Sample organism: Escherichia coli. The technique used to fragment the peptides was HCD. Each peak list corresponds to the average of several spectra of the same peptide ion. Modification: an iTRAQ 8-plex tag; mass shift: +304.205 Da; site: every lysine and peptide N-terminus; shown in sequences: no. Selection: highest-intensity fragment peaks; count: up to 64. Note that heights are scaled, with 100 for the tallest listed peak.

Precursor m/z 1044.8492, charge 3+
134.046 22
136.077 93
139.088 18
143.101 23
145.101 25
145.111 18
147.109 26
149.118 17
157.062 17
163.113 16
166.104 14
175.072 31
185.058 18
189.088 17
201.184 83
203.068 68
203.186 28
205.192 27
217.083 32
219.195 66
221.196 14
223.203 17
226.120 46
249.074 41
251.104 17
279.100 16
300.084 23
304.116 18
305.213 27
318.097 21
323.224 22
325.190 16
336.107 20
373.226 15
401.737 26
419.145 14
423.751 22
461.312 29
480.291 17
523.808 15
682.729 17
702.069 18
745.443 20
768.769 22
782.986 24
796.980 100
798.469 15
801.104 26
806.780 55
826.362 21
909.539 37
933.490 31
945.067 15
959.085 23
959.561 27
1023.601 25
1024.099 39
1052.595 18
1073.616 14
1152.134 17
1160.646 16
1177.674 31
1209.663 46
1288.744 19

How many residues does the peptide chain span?
Residues: 23.

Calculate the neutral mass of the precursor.
3131.526 Da, where the mass equals 3 times (m/z − 1.00728).

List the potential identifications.
RFHTLSGGKPQVEGAEDYTDSDD (99%)

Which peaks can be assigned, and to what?
134.046 is y1+, 249.074 is y2+, 336.107 is y3+, 461.312 is b1+, 745.443 is b3+, 373.226 is b3++, 423.751 is b4++, 959.561 is b5+, 480.291 is b5++, 523.808 is b6++, 1160.646 is b8+, 796.980 is b9++, 909.539 is b11++, 959.085 is b12++, 1023.601 is b13++, 1152.134 is b16++, 1209.663 is b17++, 318.097 is y3-H2O+, 304.116 is internal TDS, 325.190 is internal PQV, 419.145 is internal TDSD, 136.077 is immonium Y, 305.213 is tag ion, 1024.099 is b13++ isotope

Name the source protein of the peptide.
Macrodomain Ori protein (maoP, P0ADN2), residues 90 to 112.

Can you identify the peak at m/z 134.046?
The ion y1+ accounts for m/z 134.046: the last residue (D), charge 1+.

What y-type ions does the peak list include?
y1, y2 and y3.

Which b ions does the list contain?
b1, b3, b4, b5, b6, b8, b9, b11, b12, b13, b16 and b17.